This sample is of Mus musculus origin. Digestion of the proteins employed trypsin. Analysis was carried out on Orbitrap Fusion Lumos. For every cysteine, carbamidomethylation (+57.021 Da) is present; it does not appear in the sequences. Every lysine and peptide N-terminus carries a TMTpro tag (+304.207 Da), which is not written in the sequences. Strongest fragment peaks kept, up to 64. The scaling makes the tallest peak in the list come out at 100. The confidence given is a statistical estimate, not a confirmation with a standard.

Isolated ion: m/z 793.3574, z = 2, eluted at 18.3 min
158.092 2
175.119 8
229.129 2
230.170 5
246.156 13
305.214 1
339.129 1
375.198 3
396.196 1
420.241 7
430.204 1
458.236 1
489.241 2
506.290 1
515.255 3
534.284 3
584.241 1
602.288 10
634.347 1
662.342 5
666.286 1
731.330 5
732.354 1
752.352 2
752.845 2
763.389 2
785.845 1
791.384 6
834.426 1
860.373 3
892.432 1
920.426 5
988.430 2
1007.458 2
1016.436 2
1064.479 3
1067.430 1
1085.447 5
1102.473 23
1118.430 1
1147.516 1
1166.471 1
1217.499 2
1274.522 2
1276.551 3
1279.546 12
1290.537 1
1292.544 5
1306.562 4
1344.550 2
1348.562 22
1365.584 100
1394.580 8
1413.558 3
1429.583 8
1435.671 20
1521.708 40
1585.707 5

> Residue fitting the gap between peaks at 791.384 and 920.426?
It works out to 129.042, which fits glutamate (E) (residue mass 129.043).

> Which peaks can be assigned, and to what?
175.119 -> y1 +R, 246.156 -> y2 +A, 375.198 -> y3 +E, 666.286 -> y6 +SGM[+15.9949], 1166.471 -> y10, 420.241 -> b1 +D, 534.284 -> b2 +N, 662.342 -> b3 +Q, 791.384 -> b4 +E, 920.426 -> b5 +E, 1007.458 -> b6 +S, 1064.479 -> b7 +G, 158.092 -> y1-NH3, 229.129 -> y2-NH3, 458.236 -> y4-CH4SO, 515.255 -> y5-CH4SO, 602.288 -> y6-CH4SO, 731.330 -> y7-CH4SO, 860.373 -> y8-CH4SO, 988.430 -> y9-CH4SO, 1102.473 -> y10-CH4SO, 1147.516 -> b8-CH4SO, 1276.551 -> b9-CH4SO, 1394.580 -> b10-NH3, 506.290 -> a2, 634.347 -> a3, 763.389 -> a4, 892.432 -> a5, 1585.707 -> precursor, 305.214 -> cleaved tag

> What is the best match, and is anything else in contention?
#1 DNQEESGM[+15.9949]EAR: 99%

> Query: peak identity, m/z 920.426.
The ion at m/z 920.426 is b5, corresponding to the first 5 residues (DNQEE), charge 1+.

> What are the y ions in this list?
y1, y2, y3, y6 and y10.

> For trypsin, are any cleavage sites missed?
No.

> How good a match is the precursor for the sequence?
With a calculated m/z of 793.3578, the error comes to -0.5 ppm.